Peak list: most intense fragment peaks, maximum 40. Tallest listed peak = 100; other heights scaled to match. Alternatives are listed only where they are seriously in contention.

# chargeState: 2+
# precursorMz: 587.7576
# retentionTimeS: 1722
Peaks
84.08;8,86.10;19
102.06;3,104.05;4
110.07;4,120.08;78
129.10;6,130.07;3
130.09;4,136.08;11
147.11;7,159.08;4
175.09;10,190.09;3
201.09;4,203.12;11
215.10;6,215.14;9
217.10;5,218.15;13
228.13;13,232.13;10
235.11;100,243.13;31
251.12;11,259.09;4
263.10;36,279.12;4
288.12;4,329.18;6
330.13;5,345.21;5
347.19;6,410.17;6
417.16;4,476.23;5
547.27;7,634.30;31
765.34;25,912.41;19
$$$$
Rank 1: DFFMSAEEAK (confidence 0.99)
PTMs: none
Elemental formula: C52H75N11O18S
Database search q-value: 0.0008
Protein: ATP-dependent Clp protease proteolytic subunit (clpP, A3DJ10)
Location: 172-181
Protein's organism: Acetivibrio thermocellus
Observed mass: 1173.501 Da
Residues the ladder does not order: D1-F2
Identified fragments: 235.11 -> a2+; 120.08 -> immonium F; 263.10 -> b2+; 634.30 -> y6+; 765.34 -> y7+; 912.41 -> y8+; 218.15 -> y2+; 251.12 -> internal-FM-CO; 84.08 -> immonium K-NH3; 547.27 -> y5+; 147.11 -> y1+; 129.10 -> y1-H2O+; 329.18 -> y3-H2O+; 347.19 -> y3+; 410.17 -> b3+; 330.13 -> internal-AEE; 476.23 -> y4+; 288.12 -> internal-SAE; 417.16 -> internal-SAEE; 104.05 -> immonium M; 201.09 -> internal-AE; 259.09 -> internal-EE; 159.08 -> internal-SA; 130.09 -> y1-NH3+; 279.12 -> internal-FM; 102.06 -> immonium E

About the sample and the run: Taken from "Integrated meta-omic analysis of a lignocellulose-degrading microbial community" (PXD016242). The sample: organism: SEM1b microbial consortium (Ruminiclostridium thermocellum, Coprothermobacter proteolyticus, Methanothermobacter thermautotrophicus and others); material: cells from culture; medium: spruce cellulose medium; time: 13 h. Proteins were digested with trypsin. Recorded with HCD fragmentation (instrument: Q Exactive).